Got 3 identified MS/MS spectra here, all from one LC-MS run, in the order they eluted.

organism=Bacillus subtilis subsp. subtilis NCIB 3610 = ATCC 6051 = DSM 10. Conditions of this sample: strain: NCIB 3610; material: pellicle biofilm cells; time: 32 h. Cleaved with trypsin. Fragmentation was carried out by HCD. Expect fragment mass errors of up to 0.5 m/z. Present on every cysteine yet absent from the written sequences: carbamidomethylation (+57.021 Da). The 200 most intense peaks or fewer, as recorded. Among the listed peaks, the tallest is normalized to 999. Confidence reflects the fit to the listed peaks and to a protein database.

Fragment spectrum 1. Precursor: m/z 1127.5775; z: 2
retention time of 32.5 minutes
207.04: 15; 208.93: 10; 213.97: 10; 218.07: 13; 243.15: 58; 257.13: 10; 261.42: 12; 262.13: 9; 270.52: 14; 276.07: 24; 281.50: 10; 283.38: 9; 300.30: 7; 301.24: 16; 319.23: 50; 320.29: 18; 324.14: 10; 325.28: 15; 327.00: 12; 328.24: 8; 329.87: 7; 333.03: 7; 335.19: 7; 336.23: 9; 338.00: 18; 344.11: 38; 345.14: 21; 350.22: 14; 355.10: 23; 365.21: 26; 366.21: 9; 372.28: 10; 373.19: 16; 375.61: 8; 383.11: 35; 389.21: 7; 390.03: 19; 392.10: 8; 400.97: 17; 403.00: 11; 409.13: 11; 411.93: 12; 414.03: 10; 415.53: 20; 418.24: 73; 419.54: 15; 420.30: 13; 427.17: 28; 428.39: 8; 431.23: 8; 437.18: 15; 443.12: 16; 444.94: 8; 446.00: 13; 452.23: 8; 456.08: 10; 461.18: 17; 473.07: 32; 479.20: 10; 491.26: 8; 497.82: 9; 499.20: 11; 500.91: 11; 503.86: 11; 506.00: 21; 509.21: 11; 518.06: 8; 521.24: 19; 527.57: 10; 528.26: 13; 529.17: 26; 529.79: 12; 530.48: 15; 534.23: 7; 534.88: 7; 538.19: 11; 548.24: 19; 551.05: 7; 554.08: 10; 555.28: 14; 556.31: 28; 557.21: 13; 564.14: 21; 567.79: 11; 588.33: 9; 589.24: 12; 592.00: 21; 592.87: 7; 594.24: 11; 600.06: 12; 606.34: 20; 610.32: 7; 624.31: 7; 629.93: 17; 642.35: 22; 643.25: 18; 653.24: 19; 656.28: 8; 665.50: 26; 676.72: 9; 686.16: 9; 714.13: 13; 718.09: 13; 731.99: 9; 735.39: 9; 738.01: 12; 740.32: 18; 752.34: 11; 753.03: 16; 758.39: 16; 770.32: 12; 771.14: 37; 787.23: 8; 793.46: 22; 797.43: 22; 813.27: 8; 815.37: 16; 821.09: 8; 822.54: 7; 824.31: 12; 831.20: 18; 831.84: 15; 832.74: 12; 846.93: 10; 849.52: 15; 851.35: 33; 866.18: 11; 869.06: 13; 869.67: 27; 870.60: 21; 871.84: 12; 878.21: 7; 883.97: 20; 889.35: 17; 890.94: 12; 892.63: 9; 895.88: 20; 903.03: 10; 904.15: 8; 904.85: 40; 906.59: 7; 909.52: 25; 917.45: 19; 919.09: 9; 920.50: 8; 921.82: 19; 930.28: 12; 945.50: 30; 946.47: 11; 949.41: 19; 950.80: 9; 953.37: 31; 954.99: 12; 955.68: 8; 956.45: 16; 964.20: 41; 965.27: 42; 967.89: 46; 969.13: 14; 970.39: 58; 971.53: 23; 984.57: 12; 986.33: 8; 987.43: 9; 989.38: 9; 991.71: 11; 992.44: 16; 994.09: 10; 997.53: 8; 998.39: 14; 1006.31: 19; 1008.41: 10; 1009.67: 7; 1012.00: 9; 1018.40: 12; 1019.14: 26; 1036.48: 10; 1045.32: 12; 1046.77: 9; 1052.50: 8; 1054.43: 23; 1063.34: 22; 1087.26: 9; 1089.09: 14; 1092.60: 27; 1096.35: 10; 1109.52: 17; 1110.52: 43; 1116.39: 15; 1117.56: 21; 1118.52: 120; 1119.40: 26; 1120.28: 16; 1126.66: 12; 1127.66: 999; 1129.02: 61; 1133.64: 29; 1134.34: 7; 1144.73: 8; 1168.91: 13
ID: LETTFKEDGVYTVQSHVTAK with an M+1 precursor, probability 0.98
Molecular formula: C100H157N25O34; Residues whose order the peaks leave open: L1-E2, F5-E7, G9-V10, T12-V13, A19-K20
Identified fragments: 218.07 y2, 243.15 b2, 319.23 y3, 344.11 b3, 418.24 y4, 427.17 b4-H2O, 555.28 y5, 624.31 y6-H2O, 642.35 y6, 770.32 y7, 849.52 b7, 904.85 y16²⁺, 964.20 b8, 967.89 b17²⁺, 970.39 y9, 971.53 y9 M+1, 1118.52 parent-H2O²⁺, 1133.64 y10

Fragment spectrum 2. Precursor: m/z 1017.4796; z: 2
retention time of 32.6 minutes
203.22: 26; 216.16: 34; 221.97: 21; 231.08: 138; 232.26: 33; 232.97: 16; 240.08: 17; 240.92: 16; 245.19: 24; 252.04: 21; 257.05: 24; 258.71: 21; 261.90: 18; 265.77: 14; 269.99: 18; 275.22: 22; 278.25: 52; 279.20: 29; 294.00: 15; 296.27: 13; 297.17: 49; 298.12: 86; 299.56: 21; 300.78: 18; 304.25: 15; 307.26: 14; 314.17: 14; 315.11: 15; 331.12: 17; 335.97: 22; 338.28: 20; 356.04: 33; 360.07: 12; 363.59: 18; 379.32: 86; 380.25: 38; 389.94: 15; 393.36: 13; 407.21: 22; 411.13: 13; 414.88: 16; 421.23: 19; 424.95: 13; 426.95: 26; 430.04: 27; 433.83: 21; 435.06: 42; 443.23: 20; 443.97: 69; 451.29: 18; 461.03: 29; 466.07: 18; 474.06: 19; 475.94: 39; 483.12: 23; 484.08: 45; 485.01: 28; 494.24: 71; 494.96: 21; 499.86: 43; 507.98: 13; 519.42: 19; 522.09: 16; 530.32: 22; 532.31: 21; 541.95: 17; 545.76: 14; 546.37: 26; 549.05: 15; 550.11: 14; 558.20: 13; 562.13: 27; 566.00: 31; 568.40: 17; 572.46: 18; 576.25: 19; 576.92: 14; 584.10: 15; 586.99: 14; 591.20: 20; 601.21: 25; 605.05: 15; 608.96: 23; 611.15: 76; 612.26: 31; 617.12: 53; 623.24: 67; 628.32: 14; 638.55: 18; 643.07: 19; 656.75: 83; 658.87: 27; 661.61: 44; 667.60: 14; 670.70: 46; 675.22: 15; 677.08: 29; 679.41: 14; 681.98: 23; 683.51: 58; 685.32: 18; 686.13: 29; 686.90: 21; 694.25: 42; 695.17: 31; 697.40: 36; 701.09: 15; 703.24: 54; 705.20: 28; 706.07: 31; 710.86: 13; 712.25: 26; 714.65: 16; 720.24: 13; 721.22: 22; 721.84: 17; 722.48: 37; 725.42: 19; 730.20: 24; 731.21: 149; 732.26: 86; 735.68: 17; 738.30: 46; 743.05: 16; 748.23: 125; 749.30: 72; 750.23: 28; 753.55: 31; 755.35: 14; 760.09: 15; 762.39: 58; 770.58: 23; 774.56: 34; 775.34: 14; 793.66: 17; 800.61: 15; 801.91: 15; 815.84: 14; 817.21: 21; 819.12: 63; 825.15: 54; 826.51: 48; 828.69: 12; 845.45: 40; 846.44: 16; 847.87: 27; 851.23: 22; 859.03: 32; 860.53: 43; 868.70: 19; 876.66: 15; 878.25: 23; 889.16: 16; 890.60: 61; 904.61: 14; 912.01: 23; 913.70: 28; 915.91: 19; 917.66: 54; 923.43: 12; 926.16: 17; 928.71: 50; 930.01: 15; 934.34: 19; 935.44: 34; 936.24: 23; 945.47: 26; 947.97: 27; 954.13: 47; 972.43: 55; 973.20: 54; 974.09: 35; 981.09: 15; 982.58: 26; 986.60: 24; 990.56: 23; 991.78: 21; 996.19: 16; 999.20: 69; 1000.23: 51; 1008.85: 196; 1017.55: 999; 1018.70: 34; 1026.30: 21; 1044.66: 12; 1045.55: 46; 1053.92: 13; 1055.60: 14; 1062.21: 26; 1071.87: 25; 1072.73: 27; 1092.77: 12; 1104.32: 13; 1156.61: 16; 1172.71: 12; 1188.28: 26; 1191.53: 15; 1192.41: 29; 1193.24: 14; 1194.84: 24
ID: QADEGKHPVVFMAEDTMK with an M+1 precursor, probability 0.99
Molecular formula: C87H137N23O29S2; Residues whose order the peaks leave open: Q1-D3, G5-V10, F11-M12, M17-K18
Identified fragments: 278.25 y2, 297.17 b3-H2O, 298.12 b3-NH3, 315.11 b3, 379.32 y3, 443.97 b4, 483.12 b5-H2O, 484.08 b5-NH3, 494.24 y4, 611.15 b6-H2O, 623.24 y5, 694.25 y6, 738.30 a7, 748.23 b7-H2O, 845.45 b8-H2O, 972.43 y8, 1008.85 parent-NH3²⁺, 1191.53 b11-NH3

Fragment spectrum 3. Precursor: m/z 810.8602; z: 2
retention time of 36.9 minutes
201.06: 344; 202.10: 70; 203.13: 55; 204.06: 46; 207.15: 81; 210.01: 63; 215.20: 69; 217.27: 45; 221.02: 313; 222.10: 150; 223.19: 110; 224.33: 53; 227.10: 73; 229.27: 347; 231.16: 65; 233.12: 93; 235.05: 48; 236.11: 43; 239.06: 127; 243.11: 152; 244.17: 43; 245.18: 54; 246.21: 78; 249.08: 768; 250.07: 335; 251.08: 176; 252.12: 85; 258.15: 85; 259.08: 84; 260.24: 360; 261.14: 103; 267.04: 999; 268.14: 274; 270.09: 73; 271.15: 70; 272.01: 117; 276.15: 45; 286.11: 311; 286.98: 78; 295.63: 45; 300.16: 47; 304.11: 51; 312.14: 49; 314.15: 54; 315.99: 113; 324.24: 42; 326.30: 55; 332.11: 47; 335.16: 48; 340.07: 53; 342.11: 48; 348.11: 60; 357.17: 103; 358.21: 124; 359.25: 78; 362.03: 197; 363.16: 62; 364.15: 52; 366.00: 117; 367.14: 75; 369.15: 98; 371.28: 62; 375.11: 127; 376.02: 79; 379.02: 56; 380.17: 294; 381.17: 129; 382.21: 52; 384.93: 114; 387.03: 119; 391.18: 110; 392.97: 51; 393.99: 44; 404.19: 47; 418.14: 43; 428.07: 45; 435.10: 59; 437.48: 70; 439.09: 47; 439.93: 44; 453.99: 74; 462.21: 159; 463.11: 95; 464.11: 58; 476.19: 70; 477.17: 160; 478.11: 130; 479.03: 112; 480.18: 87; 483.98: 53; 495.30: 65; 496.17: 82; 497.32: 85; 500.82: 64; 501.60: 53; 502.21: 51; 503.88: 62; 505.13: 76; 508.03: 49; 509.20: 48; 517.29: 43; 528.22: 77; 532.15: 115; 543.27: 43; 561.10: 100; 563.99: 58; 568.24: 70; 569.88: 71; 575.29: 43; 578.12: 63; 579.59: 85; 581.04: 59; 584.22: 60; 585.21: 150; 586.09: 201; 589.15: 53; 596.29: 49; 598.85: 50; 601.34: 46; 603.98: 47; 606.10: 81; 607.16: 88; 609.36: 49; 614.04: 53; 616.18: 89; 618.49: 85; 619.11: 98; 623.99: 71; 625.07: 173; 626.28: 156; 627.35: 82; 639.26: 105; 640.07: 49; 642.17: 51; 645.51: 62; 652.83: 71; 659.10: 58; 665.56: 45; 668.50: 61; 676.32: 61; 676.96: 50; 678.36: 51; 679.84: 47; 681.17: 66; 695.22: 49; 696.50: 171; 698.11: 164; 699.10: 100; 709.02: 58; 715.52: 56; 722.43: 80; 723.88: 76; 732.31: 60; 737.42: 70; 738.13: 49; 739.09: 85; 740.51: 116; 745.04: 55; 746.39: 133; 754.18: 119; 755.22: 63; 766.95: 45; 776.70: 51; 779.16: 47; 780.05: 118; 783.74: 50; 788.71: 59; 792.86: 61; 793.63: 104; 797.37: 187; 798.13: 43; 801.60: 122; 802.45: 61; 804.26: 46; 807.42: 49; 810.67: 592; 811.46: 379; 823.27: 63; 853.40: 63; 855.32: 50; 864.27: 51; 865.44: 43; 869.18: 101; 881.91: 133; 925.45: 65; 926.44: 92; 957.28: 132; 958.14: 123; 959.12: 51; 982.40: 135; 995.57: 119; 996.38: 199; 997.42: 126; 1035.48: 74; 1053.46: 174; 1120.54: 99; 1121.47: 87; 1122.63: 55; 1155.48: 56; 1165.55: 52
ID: EMGSYALDN[+0.9840]YTEVK, probability 0.85 / other, probability 0.15
Molecular formula: C70H105N15O27S; Residues whose order the peaks leave open: M2-Y5, A6-D8, N9-Y10, V13-K14
Identified fragments: 233.12 a2, 243.11 b2-H2O, 246.21 y2, 300.16 b3-H2O, 357.17 y3-H2O, 358.21 y3-NH3, 375.11 y3, 387.03 b4-H2O, 476.19 y4, 568.24 b5, 639.26 b6 or y5, 746.39 y13²⁺, 754.18 y6, 755.22 y6 M+1, 982.40 b9 or y8, 1053.46 y9